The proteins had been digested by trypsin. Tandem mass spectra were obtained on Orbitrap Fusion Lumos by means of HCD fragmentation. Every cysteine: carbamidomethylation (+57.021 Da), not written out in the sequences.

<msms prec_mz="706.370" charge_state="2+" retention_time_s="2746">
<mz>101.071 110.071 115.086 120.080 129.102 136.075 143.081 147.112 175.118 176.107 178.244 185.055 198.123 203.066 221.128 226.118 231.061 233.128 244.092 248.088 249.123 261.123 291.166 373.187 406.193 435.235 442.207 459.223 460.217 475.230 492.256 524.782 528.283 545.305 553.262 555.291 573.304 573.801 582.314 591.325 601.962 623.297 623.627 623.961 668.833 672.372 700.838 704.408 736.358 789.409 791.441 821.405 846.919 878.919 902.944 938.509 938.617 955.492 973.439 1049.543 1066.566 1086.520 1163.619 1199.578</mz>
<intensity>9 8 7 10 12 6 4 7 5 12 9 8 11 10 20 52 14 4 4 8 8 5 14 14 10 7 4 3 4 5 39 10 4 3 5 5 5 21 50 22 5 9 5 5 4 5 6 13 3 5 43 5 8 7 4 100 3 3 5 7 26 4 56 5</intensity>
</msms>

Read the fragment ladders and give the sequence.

For the precursor at m/z 706.370 in charge state 2+, the neutral mass is 1410.725 Da.

y series read C-terminus first; origin at water plus a proton (19.018):
y1 175.118: +156.100 = R
y3 435.235: +260.117 = a gap that may be L/I + M(+15.99), or P + Y (this step gives no order)
y4 492.256: +57.021 = G
y5 591.325: +99.069 = V
y6 704.408: +113.083 = L/I
y7 791.441: +87.033 = S
y8 938.509: +147.068 = F
y9 1066.566: +128.057 = Q
y10 1163.619: +97.053 = P
Difference between MH+ and the last y ion: 248.11 = a gap that may be F + T (this step gives no order)

What the steps support is (248.11 Da)PQFSLVG(260.117 Da)R; they leave the rest open. L is written for L/I.

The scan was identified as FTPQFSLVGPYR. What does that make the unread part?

FT accounts for the 248.11 gap (calc. 248.116).
PY accounts for the 260.117 gap (calc. 260.116).
Calculated mass 1410.730 Da; observed 1410.725 Da.

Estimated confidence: confident
Peak annotations: 101.071 -> immonium Q, 120.080 -> immonium F, 136.075 -> immonium Y, 175.118 -> y1, 198.123 -> internal-PQ-28, 221.128 -> a2, 226.118 -> internal-PQ, 233.128 -> internal-PY-28, 249.123 -> b2, 261.123 -> internal-PY, 373.187 -> internal-PQF, 435.235 -> y3, 460.217 -> internal-PQFS, 475.230 -> y4-17, 492.256 -> y4, 524.782 -> y9-18^2+, 573.304 -> y10-18^2+, 573.801 -> y10-17^2+, 582.314 -> y10^2+, 591.325 -> y5, 672.372 -> internal-PQFSLV, 704.408 -> y6, 791.441 -> y7, 938.509 -> y8, 1049.543 -> y9-17, 1066.566 -> y9, 1163.619 -> y10